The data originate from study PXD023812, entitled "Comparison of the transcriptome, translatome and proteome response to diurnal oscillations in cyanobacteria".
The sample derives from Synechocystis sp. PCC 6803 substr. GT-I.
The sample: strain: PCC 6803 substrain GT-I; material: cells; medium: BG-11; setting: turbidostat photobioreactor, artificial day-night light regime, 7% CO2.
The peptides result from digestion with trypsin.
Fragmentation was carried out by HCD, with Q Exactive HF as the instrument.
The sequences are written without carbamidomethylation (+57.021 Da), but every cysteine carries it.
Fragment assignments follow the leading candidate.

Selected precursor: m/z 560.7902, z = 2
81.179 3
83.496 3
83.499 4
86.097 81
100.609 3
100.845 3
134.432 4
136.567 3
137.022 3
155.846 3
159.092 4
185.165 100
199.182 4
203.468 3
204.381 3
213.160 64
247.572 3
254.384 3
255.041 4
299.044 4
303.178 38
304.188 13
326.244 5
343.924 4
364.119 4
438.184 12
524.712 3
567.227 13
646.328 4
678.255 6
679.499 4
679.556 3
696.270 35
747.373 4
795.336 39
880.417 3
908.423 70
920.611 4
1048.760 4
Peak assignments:
  86.097 Imm-L/I
  185.165 a2
  213.160 b2
  326.244 b3
  438.184 y3
  567.227 y4
  678.255 y5-H2O
  696.270 y5
  795.336 y6
  908.423 y7
Potential peptides:
1) VIIVEECMK (prob. 0.99)
Elemental formula: C48H85N11O15S2
Calculated monoisotopic mass: 1119.5668 Da
Explained intensity: 75%
Backbone bonds with an ion: 5 of 8
Source protein: Pyruvate dehydrogenase E1 beta subunit (pdhB, P73405)
Protein's organism: Synechocystis sp.
Measured neutral mass: 1119.566 Da